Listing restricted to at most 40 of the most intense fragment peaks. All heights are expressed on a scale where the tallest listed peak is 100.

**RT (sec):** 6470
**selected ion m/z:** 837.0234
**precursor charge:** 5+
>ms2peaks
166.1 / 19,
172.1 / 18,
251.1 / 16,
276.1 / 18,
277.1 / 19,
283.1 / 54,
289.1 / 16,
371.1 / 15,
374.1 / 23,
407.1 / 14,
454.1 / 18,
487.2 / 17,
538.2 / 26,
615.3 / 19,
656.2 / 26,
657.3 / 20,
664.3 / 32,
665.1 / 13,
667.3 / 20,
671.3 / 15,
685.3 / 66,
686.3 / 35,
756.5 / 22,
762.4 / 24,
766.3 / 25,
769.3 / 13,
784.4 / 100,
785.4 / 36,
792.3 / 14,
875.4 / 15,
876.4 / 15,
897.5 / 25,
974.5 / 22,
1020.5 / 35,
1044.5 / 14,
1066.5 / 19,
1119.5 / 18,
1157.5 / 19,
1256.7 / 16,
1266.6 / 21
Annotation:
m/z 784.4: b7
m/z 685.3: b6
m/z 785.4: b7 13C
m/z 686.3: b6 13C
m/z 1020.5: y8
m/z 664.3: y5
m/z 538.2: b5
m/z 766.3: b7-H2O
m/z 1266.6: y10
m/z 667.3: b6-H2O
m/z 166.1: y1
m/z 1066.5: b10
m/z 277.1: y2-NH3
m/z 276.1: y2-H2O
m/z 454.1: y3
m/z 1119.5: y9
m/z 251.1: b2
m/z 792.3: y6
m/z 665.1: y5 13C
ID: LHTDAFVPGQPFELQFLVLENEYQVFVNNKPIC(cam)QF
Estimated confidence: 0.90
Modified residues: carbamidomethylation on C33
Molecular formula: C196H286N46O54S
Precursor mass error: +0.9 ppm
Intensity explained: 56%

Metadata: The peptides come from proteins digested with trypsin. Spectra were acquired by HCD fragmentation. Fragment tolerance: 0.5 m/z.